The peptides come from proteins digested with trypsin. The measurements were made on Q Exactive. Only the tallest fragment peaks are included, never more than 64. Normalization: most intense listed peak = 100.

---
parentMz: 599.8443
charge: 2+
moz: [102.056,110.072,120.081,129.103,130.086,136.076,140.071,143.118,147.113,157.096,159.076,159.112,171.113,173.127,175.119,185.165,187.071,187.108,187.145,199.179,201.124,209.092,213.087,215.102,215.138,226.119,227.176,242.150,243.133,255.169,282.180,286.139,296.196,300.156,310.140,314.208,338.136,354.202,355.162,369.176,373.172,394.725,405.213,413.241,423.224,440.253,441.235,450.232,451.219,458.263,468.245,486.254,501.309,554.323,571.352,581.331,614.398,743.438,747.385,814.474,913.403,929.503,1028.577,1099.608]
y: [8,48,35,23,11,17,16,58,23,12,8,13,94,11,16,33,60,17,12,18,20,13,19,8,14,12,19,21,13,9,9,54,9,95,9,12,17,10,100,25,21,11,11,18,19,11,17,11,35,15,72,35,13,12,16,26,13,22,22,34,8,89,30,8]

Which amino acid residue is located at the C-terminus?
Arginine, i.e. R.

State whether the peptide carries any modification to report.
No, none.

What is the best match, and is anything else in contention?
VAVDAELNLVR
P(correct): 0.99

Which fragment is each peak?
m/z 175.119: y1
m/z 501.309: y4
m/z 614.398: y5
m/z 743.438: y6
m/z 814.474: y7
m/z 929.503: y8
m/z 1028.577: y9
m/z 1099.608: y10
m/z 171.113: b2
m/z 143.118: a2
m/z 286.139: AVD internal
m/z 102.056: imm E

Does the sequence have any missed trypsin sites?
Missed sites: 0.

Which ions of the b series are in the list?
b2.

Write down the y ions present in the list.
y1, y4, y5, y6, y7, y8, y9 and y10.

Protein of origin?
7-carboxy-7-deazaguanine synthase (queE, O31677), residues 217 to 227.